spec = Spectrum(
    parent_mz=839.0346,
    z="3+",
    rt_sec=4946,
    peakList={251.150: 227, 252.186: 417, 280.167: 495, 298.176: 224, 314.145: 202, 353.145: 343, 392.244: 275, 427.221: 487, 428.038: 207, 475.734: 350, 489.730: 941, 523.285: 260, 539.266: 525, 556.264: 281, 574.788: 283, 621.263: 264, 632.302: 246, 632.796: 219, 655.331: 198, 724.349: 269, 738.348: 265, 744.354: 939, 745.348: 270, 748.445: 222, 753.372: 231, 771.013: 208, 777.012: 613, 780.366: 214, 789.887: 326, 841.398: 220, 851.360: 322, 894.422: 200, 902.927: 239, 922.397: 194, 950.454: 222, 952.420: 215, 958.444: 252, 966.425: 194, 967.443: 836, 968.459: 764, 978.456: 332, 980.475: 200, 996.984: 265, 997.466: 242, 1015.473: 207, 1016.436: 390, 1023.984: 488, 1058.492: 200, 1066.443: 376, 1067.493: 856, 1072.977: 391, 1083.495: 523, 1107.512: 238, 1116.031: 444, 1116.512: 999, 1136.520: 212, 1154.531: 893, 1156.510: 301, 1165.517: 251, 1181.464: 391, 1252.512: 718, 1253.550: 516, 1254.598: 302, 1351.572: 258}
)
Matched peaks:
252.186	y2 +TK[Label:2H(4)]
621.263	y5 +MGT[Phospho]
851.360	y7 +TE
922.397	y8 +A
1066.443	y10 +GS
1181.464	y11 +D
1252.512	y12 +A
1351.572	y13 +V
1016.436	y19(2+)
1072.977	y20(2+) +L
777.012	y22(3+) +PS
841.398	b8
632.302	b12(2+)
392.244	y4-H3PO4
523.285	y5-H3PO4
753.372	y7-H3PO4
968.459	y10-H3PO4
1083.495	y11-H3PO4
1154.531	y12-H3PO4
724.349	y15-H3PO4(2+)
902.927	y18-H3PO4(2+)
967.443	y19-H3PO4(2+)
1023.984	y20-H3PO4(2+)
1067.493	y21-H3PO4(2+)
1116.031	y22-H3PO4(2+)
1156.510	y22-NH3(2+)
353.145	b4-H2O
952.420	b9-H2O
280.167	internal PSL-H2O
298.176	internal PSL
427.221	internal PSLE
556.264	internal PSLEE
655.331	internal PSLEEV
ID: DAPSLEEVEGHVADGSATEMGT[Phospho]TK[Label:2H(4)] - uncertain or DAPSLEEVEGHVADGSATEMGTT[Phospho]K[Label:2H(4)] - uncertain
From protein: Condensin complex subunit 2 (NCAPH, Q15003); Protein's organism: Homo sapiens

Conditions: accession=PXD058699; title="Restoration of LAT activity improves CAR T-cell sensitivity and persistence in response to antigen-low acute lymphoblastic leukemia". Taxon: Homo sapiens. The sample: strain: Jurkat (CD22BBz CAR clone) co-incubated with NALM6; material: cells; time: 15 min co-incubation; extract: phosphopeptides (TiO2 and Fe-NTA enrichment); fraction: high pH fraction 11. Peptides were generated by digestion with trypsin. Spectra from Q Exactive HF-X, fragmentation method HCD.